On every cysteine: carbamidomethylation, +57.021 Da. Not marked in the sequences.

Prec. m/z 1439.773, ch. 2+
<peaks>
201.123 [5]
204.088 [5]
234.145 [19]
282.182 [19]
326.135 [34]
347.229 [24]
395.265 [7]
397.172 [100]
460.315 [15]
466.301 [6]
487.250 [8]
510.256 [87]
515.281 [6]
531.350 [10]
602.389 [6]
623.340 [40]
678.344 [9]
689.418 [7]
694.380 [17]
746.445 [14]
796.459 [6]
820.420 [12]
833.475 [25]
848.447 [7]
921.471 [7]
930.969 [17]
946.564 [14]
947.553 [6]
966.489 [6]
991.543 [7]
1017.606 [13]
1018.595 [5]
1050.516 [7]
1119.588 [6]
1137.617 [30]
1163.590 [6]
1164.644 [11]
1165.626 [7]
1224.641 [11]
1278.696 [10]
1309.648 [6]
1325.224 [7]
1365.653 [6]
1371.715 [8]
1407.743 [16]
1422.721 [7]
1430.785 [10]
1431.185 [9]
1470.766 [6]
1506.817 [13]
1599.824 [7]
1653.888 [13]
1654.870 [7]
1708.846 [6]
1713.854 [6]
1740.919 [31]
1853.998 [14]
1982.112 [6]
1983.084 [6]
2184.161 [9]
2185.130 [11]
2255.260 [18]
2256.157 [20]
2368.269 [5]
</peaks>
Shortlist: none found
Observed mass: 2877.531 Da

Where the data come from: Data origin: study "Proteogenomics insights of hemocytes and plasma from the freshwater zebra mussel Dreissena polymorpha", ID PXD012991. The sample comes from Dreissena polymorpha. Proteogenomic study of zebra mussel hemolymph combining RNA-seq-derived protein databases with shotgun proteomics to discover immune proteins in hemocytes and plasma. Four hemolymph-derived protein samples were analysed. The proteins underwent trypsin digestion. Spectra were acquired on Q Exactive.